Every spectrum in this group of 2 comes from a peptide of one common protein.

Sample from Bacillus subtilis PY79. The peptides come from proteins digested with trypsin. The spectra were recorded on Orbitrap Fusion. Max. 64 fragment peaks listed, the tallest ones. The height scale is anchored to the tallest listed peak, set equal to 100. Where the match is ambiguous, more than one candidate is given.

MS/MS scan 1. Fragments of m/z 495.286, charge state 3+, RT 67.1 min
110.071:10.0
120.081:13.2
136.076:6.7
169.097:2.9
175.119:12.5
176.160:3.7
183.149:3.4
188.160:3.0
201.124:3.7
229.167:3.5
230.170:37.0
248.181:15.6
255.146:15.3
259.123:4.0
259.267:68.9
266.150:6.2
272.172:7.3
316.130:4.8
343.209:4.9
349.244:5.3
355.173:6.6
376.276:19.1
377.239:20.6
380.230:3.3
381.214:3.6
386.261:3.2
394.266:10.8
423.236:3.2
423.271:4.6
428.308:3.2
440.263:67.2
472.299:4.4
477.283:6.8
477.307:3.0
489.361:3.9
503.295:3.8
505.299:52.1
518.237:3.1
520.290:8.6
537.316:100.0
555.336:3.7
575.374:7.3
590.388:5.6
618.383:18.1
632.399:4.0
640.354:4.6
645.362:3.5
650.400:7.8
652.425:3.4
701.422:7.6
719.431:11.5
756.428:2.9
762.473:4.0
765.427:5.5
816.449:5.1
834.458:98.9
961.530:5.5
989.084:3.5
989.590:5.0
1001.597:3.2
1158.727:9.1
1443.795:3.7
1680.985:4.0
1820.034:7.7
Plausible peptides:
#1 [+229.1629]-FQLTDIPPAPR, 0.99
Annotation: 120.081 = F immonium, 169.097 = int PA, 175.119 = y1, 230.170 = intact tag, 255.146 = y2-NH3, 266.150 = int PPA, 272.172 = y2, 343.209 = y3, 349.244 = a1, 377.239 = b1, 423.236 = y4-NH3, 440.263 = y4, 477.307 = a2, 505.299 = b2, 520.290 = y5-NH3, 537.316 = y5, 590.388 = a3, 618.383 = b3, 650.400 = y6, 701.422 = b4-H2O, 719.431 = b4, 765.427 = y7, 816.449 = b5-H2O, 834.458 = b5

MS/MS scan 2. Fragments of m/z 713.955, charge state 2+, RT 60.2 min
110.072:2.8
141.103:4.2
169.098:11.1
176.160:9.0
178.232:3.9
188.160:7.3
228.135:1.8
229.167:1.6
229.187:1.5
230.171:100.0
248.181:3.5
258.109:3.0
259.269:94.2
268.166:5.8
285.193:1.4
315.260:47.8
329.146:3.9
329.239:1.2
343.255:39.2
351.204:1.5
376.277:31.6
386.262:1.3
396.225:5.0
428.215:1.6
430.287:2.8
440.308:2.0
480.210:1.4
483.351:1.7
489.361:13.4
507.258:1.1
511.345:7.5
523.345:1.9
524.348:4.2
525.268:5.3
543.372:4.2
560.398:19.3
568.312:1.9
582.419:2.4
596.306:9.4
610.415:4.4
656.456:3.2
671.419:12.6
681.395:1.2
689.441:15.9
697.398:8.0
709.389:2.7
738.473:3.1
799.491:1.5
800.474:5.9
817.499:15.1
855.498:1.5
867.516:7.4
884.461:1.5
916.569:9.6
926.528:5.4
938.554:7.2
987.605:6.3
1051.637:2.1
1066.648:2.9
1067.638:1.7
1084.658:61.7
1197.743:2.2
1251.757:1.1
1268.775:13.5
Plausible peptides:
#1 [+229.1629]-IPAVQEAIK[+229.1629], 0.99
Annotation: 141.103 = int PA-CO, 169.098 = int PA, 228.135 = int VQ, 230.171 = intact tag, 258.109 = int QE, 268.166 = int PAV, 315.260 = a1, 329.146 = int QEA, 343.255 = b1, 376.277 = y1, 396.225 = int PAVQ, 428.215 = int AVQE, 440.308 = b2, 483.351 = a3, 489.361 = y2, 511.345 = b3, 525.268 = int PAVQE, 543.372 = y3-NH3, 560.398 = y3, 582.419 = a4, 596.306 = int PAVQEA, 610.415 = b4, 689.441 = y4, 738.473 = b5, 799.491 = y5-H2O, 800.474 = y5-NH3, 817.499 = y5, 867.516 = b6, 916.569 = y6, 938.554 = b7, 987.605 = y7, 1051.637 = b8, 1066.648 = y8-H2O, 1067.638 = y8-NH3, 1084.658 = y8

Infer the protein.
Chaperone protein DnaK (dnaK, P17820).

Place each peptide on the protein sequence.
IPAVQEAIK (316-324), FQLTDIPPAPR (427-437).

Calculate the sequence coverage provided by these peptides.
20 of its 611 residues (3%).